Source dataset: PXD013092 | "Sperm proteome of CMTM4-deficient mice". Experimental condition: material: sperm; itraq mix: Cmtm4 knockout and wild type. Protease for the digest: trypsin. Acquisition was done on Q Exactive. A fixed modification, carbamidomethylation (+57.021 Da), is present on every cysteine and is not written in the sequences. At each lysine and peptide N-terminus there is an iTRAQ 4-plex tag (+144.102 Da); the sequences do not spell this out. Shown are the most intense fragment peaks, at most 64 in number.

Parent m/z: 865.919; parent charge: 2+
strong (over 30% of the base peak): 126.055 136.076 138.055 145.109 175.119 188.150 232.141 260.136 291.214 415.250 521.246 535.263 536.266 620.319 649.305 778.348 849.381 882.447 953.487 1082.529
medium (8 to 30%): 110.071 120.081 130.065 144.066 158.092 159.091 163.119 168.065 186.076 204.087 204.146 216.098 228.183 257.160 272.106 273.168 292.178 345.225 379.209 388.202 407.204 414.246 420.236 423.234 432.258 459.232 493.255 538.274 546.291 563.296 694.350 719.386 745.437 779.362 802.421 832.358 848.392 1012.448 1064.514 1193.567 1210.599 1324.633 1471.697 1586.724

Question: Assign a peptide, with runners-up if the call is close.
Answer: DFNQEAYVGGTMVR [almost certain]

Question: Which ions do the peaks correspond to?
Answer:
Imm-F	120.081
Imm-Y	136.076
tag ion	145.109
y1-NH3	158.092
y1	175.119
int(GGT)	216.098
a1	232.141
y2-NH3	257.160
b1	260.136
a2	379.209
y3-NH3	388.202
b2	407.204
a3	493.255
b3	521.246
y5	563.296
y6	620.319
b4	649.305
y7	719.386
b5	778.348
b6-NH3	832.358
b6	849.381
y8	882.447
y9	953.487
b7	1012.448
y10-H2O	1064.514
y10	1082.529
y11-NH3	1193.567
y12	1324.633
y13	1471.697